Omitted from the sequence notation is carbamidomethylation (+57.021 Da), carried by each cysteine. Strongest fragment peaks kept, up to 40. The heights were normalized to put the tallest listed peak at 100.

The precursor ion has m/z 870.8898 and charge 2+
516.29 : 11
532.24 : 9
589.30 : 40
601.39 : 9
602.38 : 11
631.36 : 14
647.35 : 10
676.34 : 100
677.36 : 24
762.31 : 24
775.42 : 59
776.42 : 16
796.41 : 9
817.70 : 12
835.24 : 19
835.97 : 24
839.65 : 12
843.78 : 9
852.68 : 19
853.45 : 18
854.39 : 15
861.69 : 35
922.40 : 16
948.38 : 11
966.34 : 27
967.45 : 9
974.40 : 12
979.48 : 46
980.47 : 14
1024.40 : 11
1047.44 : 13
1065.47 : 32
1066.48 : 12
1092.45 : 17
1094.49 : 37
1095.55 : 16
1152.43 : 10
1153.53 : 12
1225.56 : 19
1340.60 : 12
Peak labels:
- b5, 516.29
- y4, 532.24
- y5, 589.30
- b6, 647.35
- y6, 676.34
- y6 iso1, 677.36
- b7, 762.31
- y7, 775.42
- y7 iso1, 776.42
- precursor-H2O^2, 861.69
- y8, 922.40
- b9-H2O, 948.38
- b9, 966.34
- b9 iso1, 967.45
- y9, 979.48
- y9 iso1, 980.47
- b10-H2O, 1047.44
- b10, 1065.47
- b10 iso1, 1066.48
- y10, 1094.49
- y10 iso1, 1095.55
- b11, 1152.43
- y11, 1225.56
- y12, 1340.60
Sequence: IADTDMDGFVSGDEIR
How sure: 99%
Theoretical neutral mass: 1739.7672 Da; Error: -1.3 ppm; Intensity explained: 73%; Bonds covered: 9 of 15; Neutral mass: 1739.765 Da

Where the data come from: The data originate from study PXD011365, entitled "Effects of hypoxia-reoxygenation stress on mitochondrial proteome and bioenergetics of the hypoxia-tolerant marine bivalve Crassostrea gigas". Source species: Magallana gigas. Recorded for this sample: material: gill mitochondria; extract: phosphoprotein-enriched mitochondrial proteins. Digestion: trypsin. Fragmentation: CID. The fragment scans are low resolution (about ±0.5 m/z).